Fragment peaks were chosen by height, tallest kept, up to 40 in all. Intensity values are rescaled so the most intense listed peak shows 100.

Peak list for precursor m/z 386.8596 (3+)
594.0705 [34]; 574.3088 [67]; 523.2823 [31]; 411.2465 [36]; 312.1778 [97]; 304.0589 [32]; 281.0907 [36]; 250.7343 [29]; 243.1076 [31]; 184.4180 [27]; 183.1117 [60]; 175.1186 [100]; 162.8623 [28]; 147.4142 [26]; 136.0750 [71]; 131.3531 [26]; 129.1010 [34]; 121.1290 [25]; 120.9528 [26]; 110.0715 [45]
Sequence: LDNGGQYVHR - 90%
Elemental formula: C49H75N17O16; Calculated monoisotopic mass: 1157.5578 Da; Intensity explained: 52%; Cleavages seen: 4 of 9; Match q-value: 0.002; Protein: GMP synthase [glutamine-hydrolyzing] subunit A (guaAA, Q58970); Residues: 5-14; Organism: Methanocaldococcus jannaschii; Neutral mass: 1157.557 Da; Termini: one end was not made by the enzyme
What each peak is: y1 175.1186 | y2 312.1778 | y3 411.2465 | y4 574.3088 | internal-GGQ 243.1076 | immonium H 110.0715 | immonium Y 136.0750

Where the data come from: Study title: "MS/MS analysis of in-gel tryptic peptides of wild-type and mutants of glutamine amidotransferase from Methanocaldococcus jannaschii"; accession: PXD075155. The analysed material came from Methanocaldococcus jannaschii. Sample details: material: purified recombinant glutamine amidotransferase, in-gel tryptic peptides; genotype: D110N substitution. Protein cleavage by trypsin. Data were collected on Q Exactive HF.